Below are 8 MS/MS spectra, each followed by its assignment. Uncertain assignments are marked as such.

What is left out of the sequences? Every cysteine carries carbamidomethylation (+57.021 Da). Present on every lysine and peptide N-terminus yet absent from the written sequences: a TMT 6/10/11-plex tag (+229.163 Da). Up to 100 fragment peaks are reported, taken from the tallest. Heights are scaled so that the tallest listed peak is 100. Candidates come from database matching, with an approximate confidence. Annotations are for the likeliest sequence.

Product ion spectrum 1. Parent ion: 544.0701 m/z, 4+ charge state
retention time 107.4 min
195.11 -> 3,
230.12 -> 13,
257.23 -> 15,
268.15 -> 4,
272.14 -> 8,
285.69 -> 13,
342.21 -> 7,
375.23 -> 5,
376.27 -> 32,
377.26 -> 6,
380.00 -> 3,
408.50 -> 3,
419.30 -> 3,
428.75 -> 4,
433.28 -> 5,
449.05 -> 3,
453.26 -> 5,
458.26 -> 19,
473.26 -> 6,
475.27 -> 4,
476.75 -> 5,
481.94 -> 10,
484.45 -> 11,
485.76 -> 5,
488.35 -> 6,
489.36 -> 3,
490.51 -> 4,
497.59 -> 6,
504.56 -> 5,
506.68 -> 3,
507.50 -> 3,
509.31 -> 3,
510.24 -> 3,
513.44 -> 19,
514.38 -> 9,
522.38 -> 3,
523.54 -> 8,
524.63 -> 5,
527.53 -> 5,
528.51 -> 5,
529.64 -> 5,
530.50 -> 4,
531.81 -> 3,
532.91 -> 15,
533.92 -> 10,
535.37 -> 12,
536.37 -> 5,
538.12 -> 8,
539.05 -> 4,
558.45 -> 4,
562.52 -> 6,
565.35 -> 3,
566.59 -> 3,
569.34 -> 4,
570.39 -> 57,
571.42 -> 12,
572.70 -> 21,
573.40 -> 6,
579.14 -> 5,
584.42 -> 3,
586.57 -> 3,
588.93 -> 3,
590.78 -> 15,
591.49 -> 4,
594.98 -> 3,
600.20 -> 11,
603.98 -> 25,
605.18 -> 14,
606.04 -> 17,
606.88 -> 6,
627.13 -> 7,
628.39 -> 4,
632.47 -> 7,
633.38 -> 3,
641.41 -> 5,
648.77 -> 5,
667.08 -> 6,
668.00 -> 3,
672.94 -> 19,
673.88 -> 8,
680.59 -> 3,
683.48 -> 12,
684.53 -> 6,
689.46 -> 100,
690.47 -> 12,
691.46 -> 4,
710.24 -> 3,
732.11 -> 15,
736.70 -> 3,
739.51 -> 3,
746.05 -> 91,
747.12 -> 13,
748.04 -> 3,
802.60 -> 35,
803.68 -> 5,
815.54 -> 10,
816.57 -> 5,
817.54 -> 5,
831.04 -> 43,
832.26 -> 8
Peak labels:
* 376.27 = y1
* 513.44 = y2
* 257.23 = y2^2+
* 570.39 = y3
* 285.69 = y3^2+
* 683.48 = y4
* 484.45 = y7^2+
* 572.70 = y11^3+
* 458.26 = b2
* 481.94 = b4^2+
* 603.98 = b6^2+
* 689.46 = b8^2+
* 746.05 = b9^2+
* 802.60 = b10^2+
* 831.04 = b11^2+
* 600.20 = b12^3+
* 532.91 = y8-H2O^2+
* 377.26 = y1 13C
* 571.42 = y3 13C
* 684.53 = y4 13C
Top candidate: IDFKEDGNILGHK (confidence 0.99)

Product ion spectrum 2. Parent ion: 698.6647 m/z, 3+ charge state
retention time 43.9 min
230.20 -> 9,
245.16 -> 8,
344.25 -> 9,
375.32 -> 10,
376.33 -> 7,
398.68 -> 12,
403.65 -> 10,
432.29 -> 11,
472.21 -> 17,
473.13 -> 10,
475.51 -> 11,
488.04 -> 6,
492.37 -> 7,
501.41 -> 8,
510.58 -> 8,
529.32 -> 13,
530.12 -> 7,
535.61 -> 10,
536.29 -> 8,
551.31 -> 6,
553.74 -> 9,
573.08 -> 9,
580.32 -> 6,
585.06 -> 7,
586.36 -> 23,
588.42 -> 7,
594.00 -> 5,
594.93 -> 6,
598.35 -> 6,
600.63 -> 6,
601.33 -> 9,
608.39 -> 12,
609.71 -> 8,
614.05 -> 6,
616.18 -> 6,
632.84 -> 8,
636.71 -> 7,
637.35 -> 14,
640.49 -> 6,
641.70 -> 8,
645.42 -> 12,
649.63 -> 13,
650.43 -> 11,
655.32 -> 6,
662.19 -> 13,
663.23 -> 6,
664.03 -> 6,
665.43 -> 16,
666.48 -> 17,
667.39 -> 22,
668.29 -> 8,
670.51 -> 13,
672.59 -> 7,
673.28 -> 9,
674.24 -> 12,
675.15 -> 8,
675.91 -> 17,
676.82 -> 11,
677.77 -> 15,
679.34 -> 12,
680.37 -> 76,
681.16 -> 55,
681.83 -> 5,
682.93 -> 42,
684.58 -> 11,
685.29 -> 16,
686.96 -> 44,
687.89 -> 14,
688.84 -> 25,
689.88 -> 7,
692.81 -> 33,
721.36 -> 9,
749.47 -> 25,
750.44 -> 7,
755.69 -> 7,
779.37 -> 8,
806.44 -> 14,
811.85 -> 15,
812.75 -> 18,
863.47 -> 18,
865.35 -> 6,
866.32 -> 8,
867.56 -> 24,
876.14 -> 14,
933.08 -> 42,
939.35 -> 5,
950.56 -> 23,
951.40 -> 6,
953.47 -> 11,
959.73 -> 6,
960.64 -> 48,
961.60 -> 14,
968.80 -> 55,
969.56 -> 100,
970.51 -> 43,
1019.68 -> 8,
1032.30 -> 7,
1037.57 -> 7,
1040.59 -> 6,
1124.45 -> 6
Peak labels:
* 245.16 = y4^2+
* 573.08 = y11^2+
* 673.28 = y14^2+
* 811.85 = y17^2+
* 876.14 = y18^2+
* 344.25 = b1
* 586.36 = b4
* 749.47 = b5
* 806.44 = b6
* 863.47 = b7
* 950.56 = b8
* 1037.57 = b9
* 960.64 = b18^2+
* 953.47 = y9-NH3
* 684.58 = b13-H2O^2+
* 501.41 = a3
* 472.21 = b2 or y4-NH3
* 529.32 = b3 or y10^2+
* 692.81 = prec-H2O^3+
* 750.44 = b5 13C
* 951.40 = b8 13C
Top candidate: NQGGYGGSSSSSSYGSGR(+14.02)R (confidence 0.80)

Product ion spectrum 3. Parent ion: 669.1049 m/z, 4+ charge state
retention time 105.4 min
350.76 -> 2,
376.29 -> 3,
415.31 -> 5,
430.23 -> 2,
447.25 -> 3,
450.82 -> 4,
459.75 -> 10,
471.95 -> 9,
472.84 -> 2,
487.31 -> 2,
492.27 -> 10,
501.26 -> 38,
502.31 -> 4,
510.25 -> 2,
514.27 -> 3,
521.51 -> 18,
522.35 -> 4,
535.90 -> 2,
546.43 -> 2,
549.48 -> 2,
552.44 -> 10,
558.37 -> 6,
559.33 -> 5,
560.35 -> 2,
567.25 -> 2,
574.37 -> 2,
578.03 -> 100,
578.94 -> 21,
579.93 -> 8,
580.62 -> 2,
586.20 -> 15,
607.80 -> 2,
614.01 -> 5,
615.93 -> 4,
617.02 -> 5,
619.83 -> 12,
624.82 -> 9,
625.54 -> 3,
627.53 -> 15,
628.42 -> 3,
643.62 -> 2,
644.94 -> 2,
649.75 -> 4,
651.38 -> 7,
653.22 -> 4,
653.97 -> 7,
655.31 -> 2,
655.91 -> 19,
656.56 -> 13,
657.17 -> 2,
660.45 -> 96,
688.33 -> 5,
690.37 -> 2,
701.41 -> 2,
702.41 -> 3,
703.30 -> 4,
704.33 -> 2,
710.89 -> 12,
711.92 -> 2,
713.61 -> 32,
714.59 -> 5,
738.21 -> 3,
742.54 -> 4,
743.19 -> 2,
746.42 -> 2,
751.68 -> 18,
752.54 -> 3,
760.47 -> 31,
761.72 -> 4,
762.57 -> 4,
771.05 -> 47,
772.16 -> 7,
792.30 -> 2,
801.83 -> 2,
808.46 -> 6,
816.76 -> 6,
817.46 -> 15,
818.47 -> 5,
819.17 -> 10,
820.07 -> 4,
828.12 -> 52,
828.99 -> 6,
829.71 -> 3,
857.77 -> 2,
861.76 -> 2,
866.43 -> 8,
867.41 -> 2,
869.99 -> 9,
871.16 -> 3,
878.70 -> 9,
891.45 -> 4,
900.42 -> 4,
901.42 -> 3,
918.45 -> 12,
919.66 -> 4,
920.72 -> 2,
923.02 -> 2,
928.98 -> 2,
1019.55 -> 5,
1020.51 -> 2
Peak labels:
* 376.29 = y1
* 471.95 = y6^2+
* 521.51 = y7^2+
* 578.03 = y8^2+
* 627.53 = y9^2+
* 655.91 = y10^2+
* 713.61 = y11^2+
* 771.05 = y12^2+
* 828.12 = y13^2+
* 552.44 = y13^3+
* 878.70 = y14^2+
* 619.83 = y15^3+
* 688.33 = b4
* 817.46 = b5
* 918.45 = b6
* 459.75 = b6^2+
* 1019.55 = b7
* 624.82 = b9^2+
* 710.89 = b11^2+
* 760.47 = b12^2+
* 819.17 = y13-H2O^2+
* 586.20 = y14^3+ or y3-NH3
* 818.47 = b5 13C
* 1020.51 = b7 13C
Top candidate: EAEEETTNDN(+0.98)GVLVLEPARK (confidence 0.98)

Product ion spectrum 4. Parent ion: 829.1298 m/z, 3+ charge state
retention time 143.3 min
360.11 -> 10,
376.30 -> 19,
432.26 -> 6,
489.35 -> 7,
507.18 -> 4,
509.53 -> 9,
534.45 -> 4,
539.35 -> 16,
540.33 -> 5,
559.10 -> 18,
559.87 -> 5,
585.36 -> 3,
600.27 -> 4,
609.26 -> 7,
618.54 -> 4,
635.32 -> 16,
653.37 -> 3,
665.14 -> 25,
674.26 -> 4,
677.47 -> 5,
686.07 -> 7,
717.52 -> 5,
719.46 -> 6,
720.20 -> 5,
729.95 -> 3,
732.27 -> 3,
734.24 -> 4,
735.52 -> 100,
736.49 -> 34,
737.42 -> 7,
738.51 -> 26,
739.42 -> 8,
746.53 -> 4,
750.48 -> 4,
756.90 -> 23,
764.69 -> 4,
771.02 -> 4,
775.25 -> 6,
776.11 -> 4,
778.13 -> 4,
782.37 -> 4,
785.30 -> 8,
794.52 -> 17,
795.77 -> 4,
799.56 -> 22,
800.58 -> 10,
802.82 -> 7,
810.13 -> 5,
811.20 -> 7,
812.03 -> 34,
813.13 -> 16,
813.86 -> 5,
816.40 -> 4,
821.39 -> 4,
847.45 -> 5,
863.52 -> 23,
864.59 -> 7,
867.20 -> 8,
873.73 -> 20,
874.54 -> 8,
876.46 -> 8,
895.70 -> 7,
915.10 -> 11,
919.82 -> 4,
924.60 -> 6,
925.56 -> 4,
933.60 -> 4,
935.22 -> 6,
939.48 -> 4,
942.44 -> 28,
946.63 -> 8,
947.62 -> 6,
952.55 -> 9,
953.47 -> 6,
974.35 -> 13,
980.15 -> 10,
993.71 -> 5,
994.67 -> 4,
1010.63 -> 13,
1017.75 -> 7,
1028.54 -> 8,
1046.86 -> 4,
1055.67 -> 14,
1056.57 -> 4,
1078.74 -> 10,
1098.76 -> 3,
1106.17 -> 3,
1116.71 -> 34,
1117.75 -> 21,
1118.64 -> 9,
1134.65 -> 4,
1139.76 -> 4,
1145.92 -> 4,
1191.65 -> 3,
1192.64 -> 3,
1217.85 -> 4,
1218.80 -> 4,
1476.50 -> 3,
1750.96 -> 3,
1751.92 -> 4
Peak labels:
* 376.30 = y1
* 539.35 = y2
* 735.52 = y4
* 863.52 = y5
* 432.26 = y5^2+
* 1010.63 = y6
* 1139.76 = y7
* 635.32 = y8^2+
* 585.36 = b3
* 799.56 = b5
* 946.63 = b6
* 1017.75 = b7
* 509.53 = b7^2+
* 1116.71 = b8
* 559.10 = b8^2+
* 1217.85 = b9
* 738.51 = b11^2+
* 812.03 = b12^2+
* 1750.96 = b13
* 924.60 = b14^2+
* 974.35 = b15^2+
* 1055.67 = b16^2+
* 717.52 = y4-H2O
* 665.14 = b10-H2O^2+
* 867.20 = b13-H2O^2+
* 540.33 = y2 13C
* 736.49 = y4 13C
* 800.58 = b5 13C
* 864.59 = y5 13C
* 947.62 = b6 13C
* 1117.75 = b8 13C
* 1218.80 = b9 13C
* 1751.92 = b13 13C
Top candidate: NIQTIFAVTEEFQPVYK (confidence 0.99)

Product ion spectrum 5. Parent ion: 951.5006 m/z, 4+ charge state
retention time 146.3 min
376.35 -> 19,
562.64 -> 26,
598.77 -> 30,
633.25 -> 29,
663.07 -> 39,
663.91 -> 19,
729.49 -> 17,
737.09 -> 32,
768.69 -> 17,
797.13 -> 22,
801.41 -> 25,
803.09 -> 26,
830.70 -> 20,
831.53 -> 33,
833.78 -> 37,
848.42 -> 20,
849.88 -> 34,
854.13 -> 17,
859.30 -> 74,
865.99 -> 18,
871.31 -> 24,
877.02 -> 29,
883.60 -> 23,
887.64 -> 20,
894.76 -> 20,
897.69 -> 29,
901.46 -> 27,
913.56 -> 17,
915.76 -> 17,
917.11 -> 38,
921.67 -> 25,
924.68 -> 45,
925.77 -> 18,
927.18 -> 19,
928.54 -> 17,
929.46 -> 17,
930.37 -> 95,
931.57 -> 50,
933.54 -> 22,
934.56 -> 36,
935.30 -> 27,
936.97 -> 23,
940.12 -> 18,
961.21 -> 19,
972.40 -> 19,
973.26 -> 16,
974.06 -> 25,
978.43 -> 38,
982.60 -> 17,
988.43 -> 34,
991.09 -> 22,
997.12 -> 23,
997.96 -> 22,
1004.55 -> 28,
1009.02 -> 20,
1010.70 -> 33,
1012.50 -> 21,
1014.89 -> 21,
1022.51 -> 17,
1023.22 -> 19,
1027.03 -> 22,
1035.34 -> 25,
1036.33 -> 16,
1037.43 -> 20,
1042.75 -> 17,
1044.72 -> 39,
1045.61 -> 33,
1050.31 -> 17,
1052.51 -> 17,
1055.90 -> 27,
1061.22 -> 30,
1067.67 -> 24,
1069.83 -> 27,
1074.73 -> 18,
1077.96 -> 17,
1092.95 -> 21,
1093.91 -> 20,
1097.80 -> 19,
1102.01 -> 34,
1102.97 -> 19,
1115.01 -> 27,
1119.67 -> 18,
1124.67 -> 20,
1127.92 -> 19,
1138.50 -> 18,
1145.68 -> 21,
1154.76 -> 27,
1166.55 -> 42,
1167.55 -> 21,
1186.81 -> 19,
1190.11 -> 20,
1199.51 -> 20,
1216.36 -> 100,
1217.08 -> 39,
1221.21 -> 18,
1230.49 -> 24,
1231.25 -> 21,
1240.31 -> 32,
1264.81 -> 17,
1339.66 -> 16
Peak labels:
* 831.53 = y7
* 830.70 = y15^2+
* 930.37 = y17^2+
* 988.43 = y18^2+
* 1044.72 = y19^2+
* 1102.01 = y20^2+
* 1166.55 = y21^2+
* 1240.31 = y22^2+
* 1124.67 = b6
* 663.07 = b8^2+
* 1264.81 = b19^2+
Top candidate: LKGFGYAEFEDLDSLLSALSLN(+0.98)EESLGNRR (confidence 0.35) / LKGFGYAEFEDLDSLLSALSLNEESLGN(+0.98)RR (confidence 0.15)
The site of the modification is ambiguous.

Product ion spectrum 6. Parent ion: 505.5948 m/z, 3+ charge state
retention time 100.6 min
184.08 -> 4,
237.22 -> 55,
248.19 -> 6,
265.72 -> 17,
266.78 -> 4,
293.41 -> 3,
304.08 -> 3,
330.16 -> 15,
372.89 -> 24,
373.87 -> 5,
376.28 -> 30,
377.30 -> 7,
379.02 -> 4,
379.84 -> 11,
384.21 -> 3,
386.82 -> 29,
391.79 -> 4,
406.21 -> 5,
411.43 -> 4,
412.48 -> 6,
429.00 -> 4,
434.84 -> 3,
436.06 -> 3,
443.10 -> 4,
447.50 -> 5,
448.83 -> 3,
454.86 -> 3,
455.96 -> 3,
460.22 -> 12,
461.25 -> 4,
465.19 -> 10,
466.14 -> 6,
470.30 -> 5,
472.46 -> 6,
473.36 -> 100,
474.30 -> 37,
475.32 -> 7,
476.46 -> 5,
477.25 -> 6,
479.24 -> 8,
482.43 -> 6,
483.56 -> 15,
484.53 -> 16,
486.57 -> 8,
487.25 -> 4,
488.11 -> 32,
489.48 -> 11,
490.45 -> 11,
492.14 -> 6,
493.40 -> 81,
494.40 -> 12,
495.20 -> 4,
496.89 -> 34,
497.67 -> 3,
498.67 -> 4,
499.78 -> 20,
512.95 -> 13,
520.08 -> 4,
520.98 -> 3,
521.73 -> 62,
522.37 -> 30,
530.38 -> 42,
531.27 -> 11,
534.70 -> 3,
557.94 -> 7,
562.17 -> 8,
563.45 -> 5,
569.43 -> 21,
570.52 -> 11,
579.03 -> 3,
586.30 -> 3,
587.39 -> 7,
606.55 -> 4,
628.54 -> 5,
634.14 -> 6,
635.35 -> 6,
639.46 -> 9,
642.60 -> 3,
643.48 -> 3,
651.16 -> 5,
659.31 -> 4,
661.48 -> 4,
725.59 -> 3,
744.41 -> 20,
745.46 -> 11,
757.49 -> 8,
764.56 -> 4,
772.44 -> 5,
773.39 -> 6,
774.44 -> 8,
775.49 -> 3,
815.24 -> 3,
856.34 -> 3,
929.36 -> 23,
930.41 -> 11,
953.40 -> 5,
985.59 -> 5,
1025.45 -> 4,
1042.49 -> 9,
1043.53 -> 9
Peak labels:
* 757.49 = y7
* 465.19 = y10^2+
* 985.59 = y11
* 493.40 = y11^2+
* 1042.49 = y12
* 473.36 = b3
* 530.38 = b4
* 587.39 = b5
* 484.53 = y11-H2O^2+
* 569.43 = b5-H2O
* 521.73 = y12^2+ or b11^2+
* 499.78 = prec-H2O^3+
* 531.27 = b4 13C
Top candidate: Q(+0.98)GGGGGGGSVPGIER (confidence 0.50)

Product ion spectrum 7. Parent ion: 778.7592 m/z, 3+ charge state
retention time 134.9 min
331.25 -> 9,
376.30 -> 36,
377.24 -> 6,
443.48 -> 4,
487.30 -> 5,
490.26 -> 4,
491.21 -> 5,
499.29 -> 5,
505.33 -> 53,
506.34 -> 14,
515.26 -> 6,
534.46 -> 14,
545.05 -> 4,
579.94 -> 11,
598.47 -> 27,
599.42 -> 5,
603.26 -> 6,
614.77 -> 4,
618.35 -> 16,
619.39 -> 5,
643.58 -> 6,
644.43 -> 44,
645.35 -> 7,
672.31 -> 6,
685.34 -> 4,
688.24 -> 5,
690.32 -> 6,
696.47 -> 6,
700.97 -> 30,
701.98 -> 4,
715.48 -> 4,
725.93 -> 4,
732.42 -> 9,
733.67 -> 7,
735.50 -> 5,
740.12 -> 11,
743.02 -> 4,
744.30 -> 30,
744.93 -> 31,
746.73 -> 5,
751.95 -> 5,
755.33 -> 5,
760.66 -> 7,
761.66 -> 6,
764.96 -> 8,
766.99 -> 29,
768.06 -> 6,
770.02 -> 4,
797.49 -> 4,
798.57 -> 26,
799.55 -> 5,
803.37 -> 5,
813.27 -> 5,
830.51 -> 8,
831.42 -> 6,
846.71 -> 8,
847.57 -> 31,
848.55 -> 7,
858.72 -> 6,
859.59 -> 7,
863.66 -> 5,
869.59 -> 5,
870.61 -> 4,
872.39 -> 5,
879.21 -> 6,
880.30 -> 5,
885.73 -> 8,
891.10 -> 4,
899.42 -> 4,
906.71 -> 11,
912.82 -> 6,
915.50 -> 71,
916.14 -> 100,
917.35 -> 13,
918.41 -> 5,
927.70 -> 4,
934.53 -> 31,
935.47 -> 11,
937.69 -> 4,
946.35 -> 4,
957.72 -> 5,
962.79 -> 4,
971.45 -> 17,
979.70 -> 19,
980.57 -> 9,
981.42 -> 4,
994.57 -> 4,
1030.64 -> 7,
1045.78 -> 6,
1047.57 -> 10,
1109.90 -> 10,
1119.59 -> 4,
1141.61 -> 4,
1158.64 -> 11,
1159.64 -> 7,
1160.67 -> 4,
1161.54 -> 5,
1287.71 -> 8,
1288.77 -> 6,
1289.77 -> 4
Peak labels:
* 376.30 = y1
* 505.33 = y2
* 618.35 = y3
* 732.42 = y4
* 847.57 = y5
* 934.53 = y6
* 1047.57 = y7
* 331.25 = b1
* 499.29 = b3
* 598.47 = b4
* 685.34 = b5
* 798.57 = b6
* 1158.64 = b9
* 1287.71 = b10
* 644.43 = b10^2+
* 700.97 = b11^2+
* 744.30 = b12^2+
* 915.50 = b15^2+
* 487.30 = y2-H2O
* 715.48 = y4-NH3
* 830.51 = y5-NH3
* 906.71 = b15-H2O^2+
* 579.94 = b9^2+ or y8-H2O^2+
* 377.24 = y1 13C
* 506.34 = y2 13C
* 599.42 = b4 13C
* 619.39 = y3 13C
* 799.55 = b6 13C
* 848.55 = y5 13C
* 935.47 = y6 13C
* 1288.77 = b10 13C
Top candidate: TPAVSISCLELSN(+0.98)NLEK (confidence 0.70) / TPAVSISCLELSNN(+0.98)LEK (confidence 0.30)
The site of the modification is ambiguous.

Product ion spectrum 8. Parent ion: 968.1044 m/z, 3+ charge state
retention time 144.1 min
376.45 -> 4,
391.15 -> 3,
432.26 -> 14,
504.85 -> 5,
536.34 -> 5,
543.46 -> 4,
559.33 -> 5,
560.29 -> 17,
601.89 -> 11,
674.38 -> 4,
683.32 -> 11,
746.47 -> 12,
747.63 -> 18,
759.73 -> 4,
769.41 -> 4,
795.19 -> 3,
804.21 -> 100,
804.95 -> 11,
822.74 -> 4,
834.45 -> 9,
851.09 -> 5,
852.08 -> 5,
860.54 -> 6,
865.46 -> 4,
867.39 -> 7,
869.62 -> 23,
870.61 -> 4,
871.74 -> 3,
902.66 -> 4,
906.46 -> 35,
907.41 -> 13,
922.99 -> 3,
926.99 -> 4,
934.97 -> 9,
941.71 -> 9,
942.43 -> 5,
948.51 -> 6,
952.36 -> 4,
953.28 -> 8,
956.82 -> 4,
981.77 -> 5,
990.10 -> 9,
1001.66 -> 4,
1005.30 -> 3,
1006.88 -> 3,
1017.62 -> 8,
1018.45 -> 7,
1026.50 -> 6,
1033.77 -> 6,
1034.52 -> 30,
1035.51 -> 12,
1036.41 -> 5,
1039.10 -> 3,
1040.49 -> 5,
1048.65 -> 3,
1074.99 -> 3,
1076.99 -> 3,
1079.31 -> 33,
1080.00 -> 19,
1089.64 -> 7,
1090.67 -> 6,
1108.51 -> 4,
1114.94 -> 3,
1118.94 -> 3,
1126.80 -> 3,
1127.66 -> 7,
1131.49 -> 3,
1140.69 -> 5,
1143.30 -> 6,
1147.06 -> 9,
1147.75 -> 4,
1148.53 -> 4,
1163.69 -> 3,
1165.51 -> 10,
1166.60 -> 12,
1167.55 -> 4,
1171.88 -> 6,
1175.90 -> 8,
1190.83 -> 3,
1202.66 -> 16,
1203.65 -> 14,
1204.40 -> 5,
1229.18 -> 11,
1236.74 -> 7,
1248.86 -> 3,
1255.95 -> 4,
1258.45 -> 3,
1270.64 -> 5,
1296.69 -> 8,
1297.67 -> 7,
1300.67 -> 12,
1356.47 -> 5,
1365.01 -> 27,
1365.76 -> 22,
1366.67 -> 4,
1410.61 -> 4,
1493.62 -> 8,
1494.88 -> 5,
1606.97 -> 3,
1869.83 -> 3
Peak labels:
* 432.26 = y3
* 560.29 = y4
* 746.47 = y5
* 906.46 = y6
* 1034.52 = y7
* 1165.51 = y8
* 1296.69 = y9
* 769.41 = y11^2+
* 851.09 = y12^2+
* 559.33 = b3
* 674.38 = b4
* 834.45 = b5
* 1089.64 = b8
* 1202.66 = b9
* 601.89 = b9^2+
* 1365.76 = b10
* 683.32 = b10^2+
* 747.63 = b11^2+
* 1606.97 = b12
* 804.21 = b12^2+
* 869.62 = b13^2+
* 934.97 = b14^2+
* 1079.31 = b16^2+
* 1365.01 = b20^2+
* 1229.18 = y19-H2O^2+
* 990.10 = b15-H2O^2+
* 1035.51 = y7 13C
* 1090.67 = b8 13C
* 1203.65 = b9 13C
* 1297.67 = y9 13C
* 1366.67 = b10 13C
Top candidate: TPMDCPSAIYQLMMQCWQQER (confidence 0.99)

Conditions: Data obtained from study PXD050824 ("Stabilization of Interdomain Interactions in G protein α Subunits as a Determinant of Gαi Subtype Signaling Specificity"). This one is from Homo sapiens. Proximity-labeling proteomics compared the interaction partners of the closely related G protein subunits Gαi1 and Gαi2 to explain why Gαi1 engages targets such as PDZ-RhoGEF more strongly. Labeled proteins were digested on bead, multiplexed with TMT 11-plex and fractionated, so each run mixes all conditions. Proteolytic enzyme: trypsin. Note that the data were acquired on Orbitrap Fusion with CID fragmentation. Fragment m/z values are accurate only to about 0.5.